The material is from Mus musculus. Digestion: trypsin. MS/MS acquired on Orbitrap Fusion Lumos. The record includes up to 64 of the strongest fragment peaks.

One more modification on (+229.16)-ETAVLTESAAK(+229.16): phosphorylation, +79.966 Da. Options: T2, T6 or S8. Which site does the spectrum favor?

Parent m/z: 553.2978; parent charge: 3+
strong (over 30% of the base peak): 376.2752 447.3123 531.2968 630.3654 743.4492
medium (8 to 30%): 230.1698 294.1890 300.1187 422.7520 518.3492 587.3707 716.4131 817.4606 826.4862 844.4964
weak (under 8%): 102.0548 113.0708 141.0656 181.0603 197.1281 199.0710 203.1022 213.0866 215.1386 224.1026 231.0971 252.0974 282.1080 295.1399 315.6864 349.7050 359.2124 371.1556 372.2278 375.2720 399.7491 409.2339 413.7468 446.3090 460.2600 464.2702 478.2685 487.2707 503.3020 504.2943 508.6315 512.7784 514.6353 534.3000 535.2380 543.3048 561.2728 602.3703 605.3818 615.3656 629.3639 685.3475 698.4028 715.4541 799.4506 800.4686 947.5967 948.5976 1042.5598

Localization to S8 is in line with y4 at 685.3475 and b6 at 844.4964; localization to T6 is not. Take b3 at 531.2968, b4 at 630.3654 and b5 at 743.4492: this evidence fits S8 and not T2. The location is S8: (+229.16)-ETAVLTES(+79.97)AAK(+229.16).

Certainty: 99%
Ion assignments: 630.3654 (b4), 447.3123 (y2), 743.4492 (b5), 376.2752 (y1), 531.2968 (b3), 587.3707 (y4-H3PO4), 716.4131 (y5-H3PO4), 518.3492 (y3), 817.4606 (y6-H3PO4), 844.4964 (b6), 230.1698 (tag ion), 294.1890 (y4-H3PO4^2+), 826.4862 (b6-H2O), 602.3703 (a4), 460.2600 (b2), 685.3475 (y4), 1042.5598 (b8-H3PO4), 197.1281 (int LT-H2O), 102.0548 (E immonium), 503.3020 (a3), 203.1022 (int TE-CO), 409.2339 (y6-H3PO4^2+), 231.0971 (int TE), 359.2124 (b1), 715.4541 (a5), 215.1386 (int LT), 213.0866 (int TE-H2O)